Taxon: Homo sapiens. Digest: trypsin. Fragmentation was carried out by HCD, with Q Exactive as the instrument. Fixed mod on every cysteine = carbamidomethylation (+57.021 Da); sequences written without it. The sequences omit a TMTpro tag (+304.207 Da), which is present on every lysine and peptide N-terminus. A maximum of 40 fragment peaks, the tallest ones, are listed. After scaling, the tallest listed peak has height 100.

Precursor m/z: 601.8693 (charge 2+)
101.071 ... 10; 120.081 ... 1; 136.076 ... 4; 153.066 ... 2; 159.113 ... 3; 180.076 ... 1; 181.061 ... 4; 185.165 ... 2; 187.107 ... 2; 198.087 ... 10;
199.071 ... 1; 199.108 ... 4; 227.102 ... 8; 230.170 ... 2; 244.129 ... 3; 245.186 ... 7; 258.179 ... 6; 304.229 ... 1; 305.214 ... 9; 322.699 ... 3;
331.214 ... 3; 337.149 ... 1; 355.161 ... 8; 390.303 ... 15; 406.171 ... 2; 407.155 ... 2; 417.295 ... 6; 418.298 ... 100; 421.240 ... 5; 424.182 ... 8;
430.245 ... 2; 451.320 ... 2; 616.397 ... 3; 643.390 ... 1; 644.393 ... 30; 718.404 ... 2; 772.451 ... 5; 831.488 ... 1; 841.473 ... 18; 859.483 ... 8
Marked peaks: y2 (245.186), b1 (418.298), b3 (644.393), b4 (772.451), b5 (859.483), b5-H2O (841.473), a1 (390.303), a3 (616.397), a5 (831.488), int SV-CO (159.113), int SV (187.107), int PE-CO (199.108), int PE (227.102), int PEQ-H2O (337.149), int PEQ (355.161), imm. Q (101.071), tag ion (305.214)
Proposed sequence: IPEQSVLL [high]
PTMs: only the fixed ones
Formula: C49[13C]7H96N10[15N]2O16
Calculated monoisotopic mass: 1201.7243 Da
Error: -0.2 ppm
Intensity explained: 76%
Residues whose order the peaks leave open: P2-E3